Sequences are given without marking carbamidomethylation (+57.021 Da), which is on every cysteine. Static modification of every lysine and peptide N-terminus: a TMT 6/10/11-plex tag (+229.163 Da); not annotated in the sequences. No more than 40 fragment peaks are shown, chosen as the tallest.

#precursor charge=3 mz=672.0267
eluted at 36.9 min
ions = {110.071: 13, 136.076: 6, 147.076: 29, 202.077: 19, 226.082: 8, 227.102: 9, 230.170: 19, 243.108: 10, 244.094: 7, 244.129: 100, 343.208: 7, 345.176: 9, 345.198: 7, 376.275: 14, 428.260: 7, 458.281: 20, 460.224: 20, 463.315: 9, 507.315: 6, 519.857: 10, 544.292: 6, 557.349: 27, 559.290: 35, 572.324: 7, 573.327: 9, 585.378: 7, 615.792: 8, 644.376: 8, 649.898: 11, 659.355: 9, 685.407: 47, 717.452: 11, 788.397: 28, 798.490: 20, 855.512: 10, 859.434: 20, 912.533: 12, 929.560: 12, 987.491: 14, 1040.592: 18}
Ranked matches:
1) DIVQLGGQLTSGDGVTPQ	high
Modifications: only the fixed ones; Formula: C83[13C]4H145N22[15N]O31; Bond coverage: 11 of 17; Termini: one end was not made by the enzyme
Annotation:
y1 +Q	147.076
y2 +P	244.129
y3 +T	345.176
b1 +D	345.198
b2 +I	458.281
b3 +V	557.349
b4 +Q	685.407
b5 +L	798.490
b6 +G	855.512
b7 +G	912.533
b8 +Q	1040.592
y2-17	227.102
int GGQ	243.108
intact tag	230.170

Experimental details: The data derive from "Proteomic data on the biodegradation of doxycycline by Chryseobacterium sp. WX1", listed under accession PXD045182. The specimen is from Chryseobacterium sp. P567. Digestion: trypsin. For these measurements the instrument was Orbitrap Exploris 480 and fragmentation was done by HCD.